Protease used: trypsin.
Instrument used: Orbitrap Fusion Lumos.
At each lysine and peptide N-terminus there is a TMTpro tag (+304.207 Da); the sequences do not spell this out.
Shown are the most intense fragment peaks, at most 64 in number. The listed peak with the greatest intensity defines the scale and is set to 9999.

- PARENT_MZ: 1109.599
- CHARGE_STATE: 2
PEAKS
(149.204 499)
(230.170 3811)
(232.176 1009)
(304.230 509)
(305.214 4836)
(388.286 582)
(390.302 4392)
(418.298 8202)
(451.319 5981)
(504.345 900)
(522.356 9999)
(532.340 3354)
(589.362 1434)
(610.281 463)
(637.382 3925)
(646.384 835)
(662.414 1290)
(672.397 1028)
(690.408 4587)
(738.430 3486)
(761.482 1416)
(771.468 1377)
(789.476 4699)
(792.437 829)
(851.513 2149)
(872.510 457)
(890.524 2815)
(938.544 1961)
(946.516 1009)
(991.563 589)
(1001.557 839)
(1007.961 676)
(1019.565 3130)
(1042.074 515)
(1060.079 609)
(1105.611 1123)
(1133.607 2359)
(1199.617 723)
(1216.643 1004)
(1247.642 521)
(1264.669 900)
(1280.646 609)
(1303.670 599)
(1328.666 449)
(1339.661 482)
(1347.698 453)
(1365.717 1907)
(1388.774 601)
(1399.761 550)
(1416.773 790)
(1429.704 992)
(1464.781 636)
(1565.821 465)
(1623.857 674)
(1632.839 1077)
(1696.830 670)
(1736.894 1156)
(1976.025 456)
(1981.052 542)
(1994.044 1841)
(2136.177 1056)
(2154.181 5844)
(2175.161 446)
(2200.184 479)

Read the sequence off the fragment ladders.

Precursor m/z = 1109.599, charge = 2+, neutral mass = 2217.183 Da.

Starting from water plus a proton (19.018), the y series reads from the C-terminus:
y1 451.319: +432.301 = K(+304.21)
y2 522.356: +71.037 = A
y3 637.382: +115.026 = D
y4 738.430: +101.048 = T
y5 851.513: +113.083 = L/I
y6 938.544: +87.031 = S
y8 1199.617: +261.073 = a mass that would fit M(+15.99) + N
y9 1328.666: +129.049 = E
y10 1429.704: +101.038 = T
Remainder from the last y ion to MH+: 788.49 = an unread stretch

b series read N-terminus first; origin at a proton (1.007):
b1 418.298: +417.291 = L/I with the terminal +304.21
b2 532.340: +114.042 = N
b3 589.362: +57.022 = G
b4 690.408: +101.046 = T
b5 789.476: +99.068 = V
b6 890.524: +101.048 = T
b7 1019.565: +129.041 = E
b8 1133.607: +114.042 = N
b9 1280.646: +147.039 = M(+15.99)
b ion 1696.830: +416.184 = an unread stretch
Subtract the last b ion from the whole peptide (MH+, less water): 503.35 = a mass that would fit A + K(+304.21)

The assignment is INGTVTENM(ox)SLTDAK, and calculation gives its mass as 2217.181 Da. The ladders do not distinguish L from I.

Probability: 99%
Peak annotations: y2 = 522.356; b1 = 418.298; y1 = 451.319; cleaved tag = 305.214; b5 = 789.476; b4 = 690.408; a1 = 390.302; y3 = 637.382; y4 = 738.430; b2 = 532.340; b7 = 1019.565; b6 = 890.524; b8 = 1133.607; y5 = 851.513; y6 = 938.544; y10-64 = 1365.717; b3 = 589.362; a5 = 761.482; b5-18 = 771.468; a4 = 662.414; y14-64 = 1736.894; a8 = 1105.611; b13-64 = 1632.839; b4-18 = 672.397; b9-64 = 1216.643; y10 = 1429.704; a2 = 504.345; y9-64 = 1264.669; b7-18 = 1001.557; y8 = 1199.617; b13 = 1696.830; y11-64 = 1464.781; b9 = 1280.646; b10-64 = 1303.670; y12-64 = 1565.821; b6-18 = 872.510; y9 = 1328.666